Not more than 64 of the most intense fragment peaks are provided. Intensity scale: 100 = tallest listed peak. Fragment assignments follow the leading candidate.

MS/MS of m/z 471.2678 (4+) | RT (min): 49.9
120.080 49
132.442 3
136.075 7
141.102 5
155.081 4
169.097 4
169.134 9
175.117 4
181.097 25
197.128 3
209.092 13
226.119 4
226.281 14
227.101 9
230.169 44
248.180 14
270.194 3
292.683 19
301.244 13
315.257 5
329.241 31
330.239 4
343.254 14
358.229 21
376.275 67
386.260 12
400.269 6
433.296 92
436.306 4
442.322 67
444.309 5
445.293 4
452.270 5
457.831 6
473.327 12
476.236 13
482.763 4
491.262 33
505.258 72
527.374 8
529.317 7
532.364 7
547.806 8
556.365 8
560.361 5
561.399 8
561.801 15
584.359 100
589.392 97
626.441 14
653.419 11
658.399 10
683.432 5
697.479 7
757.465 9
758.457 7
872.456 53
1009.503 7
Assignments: y1 = 376.275; y2 = 433.296; y3 = 532.364; b1 = 343.254; b2 = 400.269; b3 = 529.317; b6 = 872.456; b7 = 1009.503; b7²⁺ = 505.258; b8²⁺ = 561.801; a1 = 315.257; tag ion = 230.169
What it could be:
1. (tmt)-IGELDDHLMPVGK(tmt), 99%
Mods: a TMT 6/10/11-plex tag on the N-terminus and a TMT 6/10/11-plex tag on K13
Elemental formula: C78[13C]8H142N18[15N]2O24S
Precursor mass error: -0.8 ppm
Share of listed intensity explained: 35%
Cleavages seen: 9 of 12
Order not fixed by the main ion series: L4-D6, M9-P10

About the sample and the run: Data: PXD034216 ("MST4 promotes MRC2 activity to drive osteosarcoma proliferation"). The specimen is from Homo sapiens. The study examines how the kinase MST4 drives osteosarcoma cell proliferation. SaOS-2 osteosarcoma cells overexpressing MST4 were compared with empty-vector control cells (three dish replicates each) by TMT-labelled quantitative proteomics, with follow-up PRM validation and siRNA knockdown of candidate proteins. Enzyme: trypsin. Peptides were fragmented with HCD and the spectra were recorded on Orbitrap Fusion.